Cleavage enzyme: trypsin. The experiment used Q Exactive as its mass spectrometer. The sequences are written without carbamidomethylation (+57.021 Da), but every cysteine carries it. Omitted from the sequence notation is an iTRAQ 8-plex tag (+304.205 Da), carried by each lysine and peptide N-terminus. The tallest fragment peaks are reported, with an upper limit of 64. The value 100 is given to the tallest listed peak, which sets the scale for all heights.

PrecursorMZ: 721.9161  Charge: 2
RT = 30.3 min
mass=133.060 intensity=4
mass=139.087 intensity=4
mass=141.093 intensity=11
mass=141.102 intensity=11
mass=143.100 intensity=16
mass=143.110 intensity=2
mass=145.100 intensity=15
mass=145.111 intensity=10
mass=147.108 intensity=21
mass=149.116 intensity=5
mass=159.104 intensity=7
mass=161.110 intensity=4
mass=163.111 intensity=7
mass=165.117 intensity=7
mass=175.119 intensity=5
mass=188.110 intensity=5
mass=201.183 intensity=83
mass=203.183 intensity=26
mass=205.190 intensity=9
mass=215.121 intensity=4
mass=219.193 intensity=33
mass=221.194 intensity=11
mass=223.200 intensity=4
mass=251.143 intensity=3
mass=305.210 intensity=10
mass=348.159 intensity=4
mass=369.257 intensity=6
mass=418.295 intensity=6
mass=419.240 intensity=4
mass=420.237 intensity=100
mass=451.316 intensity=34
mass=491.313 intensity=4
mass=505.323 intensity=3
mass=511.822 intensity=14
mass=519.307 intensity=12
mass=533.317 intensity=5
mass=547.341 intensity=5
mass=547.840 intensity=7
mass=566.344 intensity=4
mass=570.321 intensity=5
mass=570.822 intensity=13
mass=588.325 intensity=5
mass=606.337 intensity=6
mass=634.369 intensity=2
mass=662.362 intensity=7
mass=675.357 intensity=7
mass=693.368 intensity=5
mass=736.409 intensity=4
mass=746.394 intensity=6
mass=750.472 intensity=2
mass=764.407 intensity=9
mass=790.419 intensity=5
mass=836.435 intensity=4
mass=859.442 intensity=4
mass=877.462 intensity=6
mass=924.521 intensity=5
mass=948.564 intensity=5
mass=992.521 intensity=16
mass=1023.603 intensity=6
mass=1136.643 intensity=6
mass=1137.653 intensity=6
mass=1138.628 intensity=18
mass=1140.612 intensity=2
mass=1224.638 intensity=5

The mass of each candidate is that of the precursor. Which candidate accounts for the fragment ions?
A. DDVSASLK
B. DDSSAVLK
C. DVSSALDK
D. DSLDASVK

C

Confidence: 99%
Matched peaks: 451.316 y1, 566.344 y2, 750.472 y4, 924.521 y6, 1023.603 y7, 420.237 b1, 519.307 b2, 606.337 b3, 693.368 b4, 764.407 b5, 992.521 b7, 588.325 b3-H2O, 675.357 b4-H2O, 746.394 b5-H2O, 491.313 a2, 736.409 a5, 305.210 whole tag